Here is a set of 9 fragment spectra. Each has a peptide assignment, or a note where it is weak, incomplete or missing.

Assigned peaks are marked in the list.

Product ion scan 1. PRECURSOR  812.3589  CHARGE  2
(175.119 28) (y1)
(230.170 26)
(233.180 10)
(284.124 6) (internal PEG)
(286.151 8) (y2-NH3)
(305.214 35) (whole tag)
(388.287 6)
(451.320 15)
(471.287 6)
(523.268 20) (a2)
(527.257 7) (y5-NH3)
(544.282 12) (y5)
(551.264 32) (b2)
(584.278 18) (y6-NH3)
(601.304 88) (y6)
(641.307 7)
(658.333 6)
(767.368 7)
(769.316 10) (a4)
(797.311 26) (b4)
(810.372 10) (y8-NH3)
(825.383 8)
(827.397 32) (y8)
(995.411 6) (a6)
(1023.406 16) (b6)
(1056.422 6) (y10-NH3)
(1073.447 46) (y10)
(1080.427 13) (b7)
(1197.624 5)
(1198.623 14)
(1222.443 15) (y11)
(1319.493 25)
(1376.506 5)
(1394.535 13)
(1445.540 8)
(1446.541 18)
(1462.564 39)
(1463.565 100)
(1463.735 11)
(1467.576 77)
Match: [+304.2071]-PC[+45.9877]PC[+45.9877]PEGPGSQR
Assignment confidence: 0.90
Alternatives: none found

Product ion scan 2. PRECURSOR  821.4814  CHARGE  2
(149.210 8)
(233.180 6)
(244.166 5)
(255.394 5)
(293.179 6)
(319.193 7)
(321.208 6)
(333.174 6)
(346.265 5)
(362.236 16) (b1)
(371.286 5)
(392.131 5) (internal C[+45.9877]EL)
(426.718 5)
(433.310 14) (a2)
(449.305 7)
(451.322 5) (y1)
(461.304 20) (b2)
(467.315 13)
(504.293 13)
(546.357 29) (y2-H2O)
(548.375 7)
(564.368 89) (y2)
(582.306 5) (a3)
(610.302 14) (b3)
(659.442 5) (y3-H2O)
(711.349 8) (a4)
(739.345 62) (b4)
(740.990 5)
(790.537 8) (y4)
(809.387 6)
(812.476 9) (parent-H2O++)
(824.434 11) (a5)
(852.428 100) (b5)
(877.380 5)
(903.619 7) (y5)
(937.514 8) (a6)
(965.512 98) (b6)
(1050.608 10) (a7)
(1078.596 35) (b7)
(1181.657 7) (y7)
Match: [+304.2071]-GVC[+45.9877]ELLIP[+15.9949]K[+304.2071]
Assignment confidence: 0.40
Alternatives: none found

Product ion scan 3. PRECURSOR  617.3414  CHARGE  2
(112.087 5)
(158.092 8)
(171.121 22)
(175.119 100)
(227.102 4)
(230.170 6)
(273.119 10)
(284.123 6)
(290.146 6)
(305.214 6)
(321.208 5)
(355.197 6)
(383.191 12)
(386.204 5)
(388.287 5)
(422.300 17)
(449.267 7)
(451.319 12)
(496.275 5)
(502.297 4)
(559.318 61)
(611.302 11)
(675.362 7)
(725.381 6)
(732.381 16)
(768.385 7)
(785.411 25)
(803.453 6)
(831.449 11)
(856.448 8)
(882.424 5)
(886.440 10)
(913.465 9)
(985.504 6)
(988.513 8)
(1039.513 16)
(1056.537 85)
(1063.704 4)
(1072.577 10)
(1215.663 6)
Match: unknown

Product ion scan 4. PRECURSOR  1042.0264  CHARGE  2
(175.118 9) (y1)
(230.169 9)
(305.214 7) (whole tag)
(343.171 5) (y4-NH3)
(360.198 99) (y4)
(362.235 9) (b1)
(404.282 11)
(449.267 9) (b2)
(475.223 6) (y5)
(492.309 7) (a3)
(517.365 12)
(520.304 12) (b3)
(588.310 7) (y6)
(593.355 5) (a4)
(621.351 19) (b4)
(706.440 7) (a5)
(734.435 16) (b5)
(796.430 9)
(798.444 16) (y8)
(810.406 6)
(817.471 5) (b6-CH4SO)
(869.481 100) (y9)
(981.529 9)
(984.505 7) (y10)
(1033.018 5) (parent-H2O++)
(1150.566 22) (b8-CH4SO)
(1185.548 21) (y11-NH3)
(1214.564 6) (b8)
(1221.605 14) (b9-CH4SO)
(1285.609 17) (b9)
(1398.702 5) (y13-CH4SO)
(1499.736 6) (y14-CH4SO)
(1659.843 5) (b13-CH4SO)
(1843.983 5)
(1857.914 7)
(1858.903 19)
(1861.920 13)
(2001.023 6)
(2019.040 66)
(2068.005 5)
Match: [TMTpro]-GSATLM[Oxidation]W[Dioxidation]DAPLLDGGAR
Assignment confidence: 0.90
Alternatives: none found
Modifications: a TMTpro tag on the N-terminus, oxidation on M6 and dioxidation on W7
Chemical formula: C83[13C]7H144N22[15N]2O30S
Matched intensity: 72%
Cleavages seen: 12 of 16
Residues whose order the peaks leave open: M6-W7, P10-L11, G14-A16

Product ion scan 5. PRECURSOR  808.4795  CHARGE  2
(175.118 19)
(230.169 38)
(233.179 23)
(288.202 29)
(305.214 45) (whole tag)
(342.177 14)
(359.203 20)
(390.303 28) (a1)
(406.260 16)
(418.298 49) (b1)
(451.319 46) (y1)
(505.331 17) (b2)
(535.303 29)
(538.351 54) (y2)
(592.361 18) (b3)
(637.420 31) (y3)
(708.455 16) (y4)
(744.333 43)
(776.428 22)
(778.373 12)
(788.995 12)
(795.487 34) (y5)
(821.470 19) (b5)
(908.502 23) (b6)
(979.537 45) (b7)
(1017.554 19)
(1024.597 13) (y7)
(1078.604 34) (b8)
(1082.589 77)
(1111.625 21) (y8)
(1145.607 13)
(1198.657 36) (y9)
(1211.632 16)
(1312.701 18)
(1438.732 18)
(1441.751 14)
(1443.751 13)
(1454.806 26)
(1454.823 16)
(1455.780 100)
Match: [TMTpro]-LSSTQSAVSK[TMTpro]
Assignment confidence: 0.99
Alternatives: none found
Modifications: a TMTpro tag on the N-terminus and a TMTpro tag on K10
Chemical formula: C57[13C]14H124N14[15N]4O23
Matched intensity: 47%
Cleavages seen: 8 of 9
Residues whose order the peaks leave open: T4-Q5

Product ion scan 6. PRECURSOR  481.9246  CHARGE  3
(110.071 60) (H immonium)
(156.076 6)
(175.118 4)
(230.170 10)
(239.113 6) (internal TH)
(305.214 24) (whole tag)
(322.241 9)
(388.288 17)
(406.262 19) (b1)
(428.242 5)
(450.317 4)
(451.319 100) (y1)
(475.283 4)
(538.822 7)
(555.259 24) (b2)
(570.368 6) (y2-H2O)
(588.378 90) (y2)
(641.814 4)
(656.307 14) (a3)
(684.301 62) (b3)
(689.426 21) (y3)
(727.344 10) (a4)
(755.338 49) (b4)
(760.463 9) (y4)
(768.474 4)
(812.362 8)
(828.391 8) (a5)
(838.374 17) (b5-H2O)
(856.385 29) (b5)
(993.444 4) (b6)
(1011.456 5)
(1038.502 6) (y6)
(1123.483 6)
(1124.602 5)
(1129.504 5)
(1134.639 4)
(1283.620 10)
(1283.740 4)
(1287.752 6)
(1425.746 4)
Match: [+304.2071]-TC[+45.9877]EATHK[+304.2071]
Assignment confidence: 0.90
Alternatives: none found

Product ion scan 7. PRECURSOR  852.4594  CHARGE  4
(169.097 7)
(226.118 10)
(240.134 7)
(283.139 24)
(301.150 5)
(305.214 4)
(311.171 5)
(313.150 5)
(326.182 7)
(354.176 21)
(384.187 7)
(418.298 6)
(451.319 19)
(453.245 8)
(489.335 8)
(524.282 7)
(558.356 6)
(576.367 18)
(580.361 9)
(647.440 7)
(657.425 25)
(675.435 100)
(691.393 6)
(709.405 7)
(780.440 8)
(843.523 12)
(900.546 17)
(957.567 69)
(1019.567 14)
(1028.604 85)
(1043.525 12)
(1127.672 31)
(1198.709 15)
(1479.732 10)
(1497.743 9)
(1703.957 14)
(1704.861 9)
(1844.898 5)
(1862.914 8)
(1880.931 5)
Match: unassigned

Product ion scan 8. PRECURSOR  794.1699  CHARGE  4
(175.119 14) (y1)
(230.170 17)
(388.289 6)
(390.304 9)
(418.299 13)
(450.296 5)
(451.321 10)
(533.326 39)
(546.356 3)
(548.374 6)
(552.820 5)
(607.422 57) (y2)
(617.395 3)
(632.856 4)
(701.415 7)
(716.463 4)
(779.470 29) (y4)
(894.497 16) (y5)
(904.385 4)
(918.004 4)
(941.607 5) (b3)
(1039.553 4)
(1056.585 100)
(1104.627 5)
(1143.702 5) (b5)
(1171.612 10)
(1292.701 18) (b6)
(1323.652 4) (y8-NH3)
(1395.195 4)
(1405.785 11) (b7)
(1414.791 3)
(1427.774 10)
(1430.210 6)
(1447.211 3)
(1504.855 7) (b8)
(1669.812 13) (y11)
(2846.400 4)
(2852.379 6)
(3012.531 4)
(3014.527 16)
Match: [+304.2071]-K[+304.2071]GFTTC[+45.9877]IVTNNW[+31.9898]LDDGDK[+304.2071]R
Assignment confidence: 0.40
Alternatives: none found

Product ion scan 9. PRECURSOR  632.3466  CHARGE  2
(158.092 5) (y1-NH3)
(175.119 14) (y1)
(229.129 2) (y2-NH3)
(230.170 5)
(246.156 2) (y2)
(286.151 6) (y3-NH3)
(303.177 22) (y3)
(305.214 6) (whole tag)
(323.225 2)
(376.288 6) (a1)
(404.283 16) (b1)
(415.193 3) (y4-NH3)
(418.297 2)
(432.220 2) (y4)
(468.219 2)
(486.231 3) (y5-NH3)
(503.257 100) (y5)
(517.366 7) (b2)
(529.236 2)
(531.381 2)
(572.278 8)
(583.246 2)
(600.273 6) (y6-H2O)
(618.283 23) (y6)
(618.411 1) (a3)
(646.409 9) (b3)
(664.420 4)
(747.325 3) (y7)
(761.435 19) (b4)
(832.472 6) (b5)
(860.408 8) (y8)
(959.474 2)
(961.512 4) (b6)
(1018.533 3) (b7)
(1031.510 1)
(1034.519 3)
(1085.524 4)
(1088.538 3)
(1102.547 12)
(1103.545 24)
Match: [TMTpro]-VLEN[Deamidated]AEGAR
Assignment confidence: 0.99
Alternatives: none found
Modifications: a TMTpro tag on the N-terminus and deamidation on N4
Chemical formula: C47[13C]7H91N13[15N]2O19
Matched intensity: 78%
Cleavages seen: 8 of 8
Residues whose order the peaks leave open: none

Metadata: Sample origin: Mus musculus. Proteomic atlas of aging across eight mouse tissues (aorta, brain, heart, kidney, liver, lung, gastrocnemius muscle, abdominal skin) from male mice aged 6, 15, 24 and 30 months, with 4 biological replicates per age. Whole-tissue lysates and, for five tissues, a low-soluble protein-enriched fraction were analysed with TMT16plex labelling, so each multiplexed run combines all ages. Cleaved with trypsin. The peptides were measured on Orbitrap Fusion Lumos.